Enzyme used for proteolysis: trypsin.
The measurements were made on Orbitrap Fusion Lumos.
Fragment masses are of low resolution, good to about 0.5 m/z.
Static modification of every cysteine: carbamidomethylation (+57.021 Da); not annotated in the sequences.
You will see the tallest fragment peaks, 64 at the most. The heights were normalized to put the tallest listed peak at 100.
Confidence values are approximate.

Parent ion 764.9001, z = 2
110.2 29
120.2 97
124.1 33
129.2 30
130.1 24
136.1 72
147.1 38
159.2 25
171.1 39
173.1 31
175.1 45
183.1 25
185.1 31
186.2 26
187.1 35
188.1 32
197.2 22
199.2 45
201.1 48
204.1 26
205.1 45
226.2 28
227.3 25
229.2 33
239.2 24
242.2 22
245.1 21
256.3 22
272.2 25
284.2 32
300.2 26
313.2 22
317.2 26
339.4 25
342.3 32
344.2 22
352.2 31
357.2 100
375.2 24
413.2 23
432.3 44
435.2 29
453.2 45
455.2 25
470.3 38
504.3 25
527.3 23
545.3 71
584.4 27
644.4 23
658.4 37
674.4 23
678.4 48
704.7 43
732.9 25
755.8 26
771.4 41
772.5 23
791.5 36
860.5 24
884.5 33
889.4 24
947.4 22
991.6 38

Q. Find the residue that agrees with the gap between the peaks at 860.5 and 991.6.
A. It works out to 131.1, which fits methionine (M) (residue mass 131.0).

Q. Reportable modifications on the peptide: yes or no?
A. Yes. Modification(s): oxidation on M2.

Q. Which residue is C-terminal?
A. Residue: lysine (K).

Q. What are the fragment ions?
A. 147.1: y1 +K, 357.2: y3 +PL, 470.3: y4 +L, 860.5: y7 +NYL, 991.6: y8 +M, 205.1: b2 +GM(+15.99), 352.2: b3 +F, 129.2: y1-H2O, 242.2: y2-H2O, 187.1: b2-H2O, 755.8: prec-H2O++, 120.2: imm. F, 136.1: imm. Y

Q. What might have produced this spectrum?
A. GM(+15.99)FSVMNYLLPLK
Assignment confidence: 0.99

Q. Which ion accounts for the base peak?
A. m/z 357.2 is identified as y3, representing the last 3 residues (PLK), charge 1+.

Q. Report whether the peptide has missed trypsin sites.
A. Zero.